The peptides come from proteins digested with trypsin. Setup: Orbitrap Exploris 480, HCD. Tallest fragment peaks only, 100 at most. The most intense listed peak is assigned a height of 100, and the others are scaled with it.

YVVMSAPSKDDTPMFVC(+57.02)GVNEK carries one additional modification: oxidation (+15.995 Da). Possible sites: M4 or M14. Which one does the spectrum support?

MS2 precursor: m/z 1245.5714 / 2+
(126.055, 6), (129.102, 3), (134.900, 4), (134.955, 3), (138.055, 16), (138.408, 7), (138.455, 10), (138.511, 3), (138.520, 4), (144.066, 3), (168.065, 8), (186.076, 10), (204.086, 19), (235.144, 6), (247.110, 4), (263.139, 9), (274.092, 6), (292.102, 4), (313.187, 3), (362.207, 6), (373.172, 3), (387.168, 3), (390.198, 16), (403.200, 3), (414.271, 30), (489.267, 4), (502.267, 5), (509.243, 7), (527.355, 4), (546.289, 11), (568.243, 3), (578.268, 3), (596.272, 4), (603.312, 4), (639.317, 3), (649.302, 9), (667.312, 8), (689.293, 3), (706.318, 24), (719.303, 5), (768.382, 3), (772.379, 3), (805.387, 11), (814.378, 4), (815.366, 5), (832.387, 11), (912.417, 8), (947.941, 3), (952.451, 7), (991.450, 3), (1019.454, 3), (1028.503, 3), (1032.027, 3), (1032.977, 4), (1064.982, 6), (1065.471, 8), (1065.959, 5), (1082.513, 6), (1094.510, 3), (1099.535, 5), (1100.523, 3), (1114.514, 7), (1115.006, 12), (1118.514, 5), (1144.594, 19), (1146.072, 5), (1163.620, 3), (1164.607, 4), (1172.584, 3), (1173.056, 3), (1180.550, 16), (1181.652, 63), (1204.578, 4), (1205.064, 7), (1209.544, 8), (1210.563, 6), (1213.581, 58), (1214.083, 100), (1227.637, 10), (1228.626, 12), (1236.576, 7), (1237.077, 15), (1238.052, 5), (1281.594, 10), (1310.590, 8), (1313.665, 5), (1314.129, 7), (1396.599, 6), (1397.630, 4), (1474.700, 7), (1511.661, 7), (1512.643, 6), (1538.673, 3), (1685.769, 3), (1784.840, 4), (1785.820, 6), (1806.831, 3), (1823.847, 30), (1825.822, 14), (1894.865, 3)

Site = M4; peptide = YVVM(+15.99)SAPSKDDTPMFVC(+57.02)GVNEK. Localization to M4 is in line with y10+ at 1180.550, y11+ at 1281.594 and y16+ at 1823.847; localization to M14 is not.

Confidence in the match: 0.99
Fragment assignments: 129.102 (y1-H2O+) | 235.144 (a2+) | 263.139 (b2+) | 313.187 (internal PSK) | 362.207 (b3+) | 373.172 (y3-NH3+) | 390.198 (y3+) | 489.267 (y4+) | 509.243 (b4+) | 546.289 (y5+) | 578.268 (b5-H2O+) | 596.272 (b5+) | 603.312 (b6-CH4SO+) | 639.317 (a6+) | 649.302 (b6-H2O+) | 667.312 (b6+) | 689.293 (y6-NH3+) | 706.318 (y6+) | 805.387 (y7+) | 912.417 (y16++) | 947.941 (y17++) | 952.451 (y8+) | 991.450 (y18++) | 1032.977 (y19-CH4SO++) | 1064.982 (y19++) | 1094.510 (b10+) | 1114.514 (y20++) | 1180.550 (y10+) | 1209.544 (b11+) | 1236.576 (parent-H2O++) | 1237.077 (parent-H2O++ iso1) | 1281.594 (y11+) | 1310.590 (b12+) | 1511.661 (y13+) | 1538.673 (b14+) | 1685.769 (b15+) | 1784.840 (b16+) | 1823.847 (y16+) | 1894.865 (y17+)